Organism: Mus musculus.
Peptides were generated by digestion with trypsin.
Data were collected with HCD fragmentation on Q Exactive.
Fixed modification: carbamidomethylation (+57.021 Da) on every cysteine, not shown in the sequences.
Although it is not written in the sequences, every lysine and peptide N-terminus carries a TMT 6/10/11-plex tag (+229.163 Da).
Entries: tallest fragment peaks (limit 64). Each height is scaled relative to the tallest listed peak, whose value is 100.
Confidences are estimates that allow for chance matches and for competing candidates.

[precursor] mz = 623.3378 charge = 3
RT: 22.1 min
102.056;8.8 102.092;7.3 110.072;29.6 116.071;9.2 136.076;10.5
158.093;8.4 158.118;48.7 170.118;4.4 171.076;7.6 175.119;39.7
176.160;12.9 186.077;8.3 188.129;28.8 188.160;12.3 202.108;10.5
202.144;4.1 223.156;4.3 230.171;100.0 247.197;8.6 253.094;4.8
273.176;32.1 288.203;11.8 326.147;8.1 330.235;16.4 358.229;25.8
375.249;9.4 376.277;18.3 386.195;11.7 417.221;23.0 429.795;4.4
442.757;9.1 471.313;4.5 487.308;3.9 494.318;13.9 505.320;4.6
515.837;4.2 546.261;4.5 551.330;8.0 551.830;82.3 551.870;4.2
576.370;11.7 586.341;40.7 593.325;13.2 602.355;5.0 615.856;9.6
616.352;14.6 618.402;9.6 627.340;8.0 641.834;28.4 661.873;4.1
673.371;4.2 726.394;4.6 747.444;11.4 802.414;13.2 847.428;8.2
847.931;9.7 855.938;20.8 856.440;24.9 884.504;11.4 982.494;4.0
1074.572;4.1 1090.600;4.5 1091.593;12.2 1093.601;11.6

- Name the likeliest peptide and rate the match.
  QLDSEYKEGGQR (almost certain)

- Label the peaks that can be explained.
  {"230.171": "whole tag", "586.341": "b3", "175.119": "y1", "641.834": "y9^2+", "358.229": "b1", "417.221": "y4", "330.235": "a1", "802.414": "b5", "136.076": "Y immonium", "102.056": "E immonium", "158.093": "y1-NH3", "726.394": "b8^2+", "546.261": "y5", "471.313": "b2", "673.371": "b4", "661.873": "b7^2+"}

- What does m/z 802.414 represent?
  For m/z 802.414, the assignment is b5: the first 5 residues (QLDSE), charge 1+.